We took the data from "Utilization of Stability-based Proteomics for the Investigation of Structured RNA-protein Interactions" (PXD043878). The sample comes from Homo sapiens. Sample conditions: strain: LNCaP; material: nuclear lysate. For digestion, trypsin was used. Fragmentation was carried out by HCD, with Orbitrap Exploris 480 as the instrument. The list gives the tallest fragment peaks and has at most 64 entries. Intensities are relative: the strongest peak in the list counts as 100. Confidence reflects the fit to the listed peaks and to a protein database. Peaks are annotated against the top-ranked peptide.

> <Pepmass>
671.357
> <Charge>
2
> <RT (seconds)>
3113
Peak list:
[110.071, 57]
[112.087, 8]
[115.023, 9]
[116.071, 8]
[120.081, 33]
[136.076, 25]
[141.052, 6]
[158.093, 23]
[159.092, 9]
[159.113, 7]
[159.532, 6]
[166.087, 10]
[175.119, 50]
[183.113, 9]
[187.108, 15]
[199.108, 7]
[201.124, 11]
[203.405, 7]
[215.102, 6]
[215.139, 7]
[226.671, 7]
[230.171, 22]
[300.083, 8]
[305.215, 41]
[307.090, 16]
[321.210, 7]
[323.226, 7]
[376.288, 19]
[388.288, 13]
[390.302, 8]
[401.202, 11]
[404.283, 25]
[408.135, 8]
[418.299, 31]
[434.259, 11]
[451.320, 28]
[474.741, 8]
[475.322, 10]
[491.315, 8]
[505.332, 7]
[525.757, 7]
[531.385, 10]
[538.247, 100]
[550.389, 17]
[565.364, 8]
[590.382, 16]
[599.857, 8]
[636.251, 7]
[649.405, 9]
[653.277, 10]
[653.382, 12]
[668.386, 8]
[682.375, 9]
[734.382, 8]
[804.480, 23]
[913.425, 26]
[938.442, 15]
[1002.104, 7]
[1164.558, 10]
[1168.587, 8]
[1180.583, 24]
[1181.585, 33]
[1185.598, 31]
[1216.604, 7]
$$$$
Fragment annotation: 175.119 [y(1)+], 538.247 [y(4)+], 653.277 [y(5)+], 938.442 [y(8)+], 404.283 [b(1)+], 491.315 [b(2)+], 590.382 [b(3)+], 804.480 [b(5)+], 158.093 [y(1)-NH3+], 307.090 [y(2)-NH3+], 408.135 [y(3)-NH3+], 636.251 [y(5)-NH3+], 376.288 [a(1)+], 401.202 [internal-SVVD], 112.087 [imm. R-NH3], 305.215 [whole tag]
Suggested sequence: [+304.2071]-VSVVDLTC[+45.9877]R - 99%
Mods: a TMTpro tag on the N-terminus and methylthio (MMTS) blocking on C8
Calculated mass: 1340.7117 Da
Intensity explained: 37%
Bonds covered: 6 of 8
Neutral mass: 1340.699 Da
Cleavage: one end was not made by the enzyme